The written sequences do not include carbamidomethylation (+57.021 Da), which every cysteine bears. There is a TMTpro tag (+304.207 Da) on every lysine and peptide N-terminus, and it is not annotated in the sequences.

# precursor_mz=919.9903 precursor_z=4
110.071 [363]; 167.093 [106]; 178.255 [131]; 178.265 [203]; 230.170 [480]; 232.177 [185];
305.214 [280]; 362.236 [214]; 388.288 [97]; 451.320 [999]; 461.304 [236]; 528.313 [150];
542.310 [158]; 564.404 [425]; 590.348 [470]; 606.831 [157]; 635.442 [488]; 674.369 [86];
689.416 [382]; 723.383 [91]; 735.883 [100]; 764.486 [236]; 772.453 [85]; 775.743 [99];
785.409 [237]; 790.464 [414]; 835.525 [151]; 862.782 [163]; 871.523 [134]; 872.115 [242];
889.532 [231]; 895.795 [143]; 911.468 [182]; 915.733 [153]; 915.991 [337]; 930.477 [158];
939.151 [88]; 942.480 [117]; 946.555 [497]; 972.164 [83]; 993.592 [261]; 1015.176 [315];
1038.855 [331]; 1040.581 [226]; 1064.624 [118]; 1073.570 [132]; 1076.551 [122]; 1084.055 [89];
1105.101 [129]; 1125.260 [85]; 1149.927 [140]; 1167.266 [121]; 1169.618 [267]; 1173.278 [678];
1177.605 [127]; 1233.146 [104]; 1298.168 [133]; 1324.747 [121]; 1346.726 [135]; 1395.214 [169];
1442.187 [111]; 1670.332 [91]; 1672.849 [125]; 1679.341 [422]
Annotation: 451.320 y1 | 564.404 y2 | 635.442 y3 | 764.486 y4 | 835.525 y5 | 993.592 y7 | 1064.624 y8 | 1324.747 y10 | 1233.146 y17^2 | 362.236 b1 | 461.304 b2 | 590.348 b3 | 689.416 b4 | 790.464 b5 | 889.532 b6 | 946.555 b7 | 542.310 b8^2 | 606.831 b9^2 | 772.453 b5-18 | 871.523 b6-18 | 1298.168 b18-18^2 | 915.733 precursor-17^4 | 110.071 immonium H | 305.214 whole tag | 915.991 precursor-17^4 isotope
Proposed sequence: GVEVTVGHEQEEGGKWPYAGTAEAIK + a sodium ion in place of a proton (+21.982 Da) (site open), probability 0.90
Measured neutral mass: 3675.932 Da

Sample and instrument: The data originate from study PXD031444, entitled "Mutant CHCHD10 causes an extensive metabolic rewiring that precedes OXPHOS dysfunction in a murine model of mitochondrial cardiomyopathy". The biological source of the sample is Mus musculus. Recorded for this sample: material: heart. The proteins were cleaved with trypsin. For these measurements the instrument was Orbitrap Fusion Lumos and fragmentation was done by HCD.